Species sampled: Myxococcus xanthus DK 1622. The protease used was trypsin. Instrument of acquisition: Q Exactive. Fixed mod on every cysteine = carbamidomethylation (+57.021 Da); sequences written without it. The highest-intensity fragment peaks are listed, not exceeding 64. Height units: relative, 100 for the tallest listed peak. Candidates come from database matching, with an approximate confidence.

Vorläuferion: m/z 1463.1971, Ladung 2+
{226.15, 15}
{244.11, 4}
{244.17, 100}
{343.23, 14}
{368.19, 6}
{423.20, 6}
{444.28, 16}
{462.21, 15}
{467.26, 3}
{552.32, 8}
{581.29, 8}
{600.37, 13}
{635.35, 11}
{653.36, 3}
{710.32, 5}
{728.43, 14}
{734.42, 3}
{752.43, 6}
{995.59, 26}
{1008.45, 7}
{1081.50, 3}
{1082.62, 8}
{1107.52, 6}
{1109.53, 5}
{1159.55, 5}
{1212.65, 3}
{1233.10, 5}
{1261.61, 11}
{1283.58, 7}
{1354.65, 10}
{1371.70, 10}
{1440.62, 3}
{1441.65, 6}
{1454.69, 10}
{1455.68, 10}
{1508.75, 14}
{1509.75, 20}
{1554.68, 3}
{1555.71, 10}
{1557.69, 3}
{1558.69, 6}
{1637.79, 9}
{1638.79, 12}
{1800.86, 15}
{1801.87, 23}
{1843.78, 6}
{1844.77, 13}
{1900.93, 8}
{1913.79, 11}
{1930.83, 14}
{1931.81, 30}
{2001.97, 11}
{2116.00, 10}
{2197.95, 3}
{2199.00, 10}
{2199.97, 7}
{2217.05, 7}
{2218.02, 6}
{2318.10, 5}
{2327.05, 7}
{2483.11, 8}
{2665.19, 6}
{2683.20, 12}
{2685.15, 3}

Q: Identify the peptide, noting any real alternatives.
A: FAWGFTTNTVYEHCESPGLGAGVTVPK - very strong

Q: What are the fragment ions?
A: 244.17 = y2+, 343.23 = y3+, 444.28 = y4+, 600.37 = y6+, 728.43 = y8+, 995.59 = y11+, 1082.62 = y12+, 1371.70 = y14+, 1508.75 = y15+, 1637.79 = y16+, 1800.86 = y17+, 462.21 = b4+, 710.32 = b6+, 1554.68 = b13+, 1843.78 = b15+, 1930.83 = b16+, 2197.95 = b19+, 226.15 = y2-H2O+, 1008.45 = b9-H2O+, 1107.52 = b10-H2O+, 1913.79 = b16-NH3+, 1283.58 = b24-NH3++, 2665.19 = b25-NH3+, 1454.69 = parent-NH3++, 244.11 = internal WG, 1509.75 = y15+ M+1, 1638.79 = y16+ M+1, 1801.87 = y17+ M+1, 1844.77 = b15+ M+1

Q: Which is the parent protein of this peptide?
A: Lipoprotein (MXAN_7333, Q1CVX7), residues 159 to 185.

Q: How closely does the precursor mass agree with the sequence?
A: The calculated m/z comes out at 1463.1974, for an error of -0.2 ppm.

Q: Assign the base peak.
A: That's y2+ at m/z 244.17, in other words the last 2 residues (PK), charge 1+.

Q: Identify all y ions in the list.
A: y2, y3, y4, y6, y8, y11, y12, y14, y15, y16 and y17.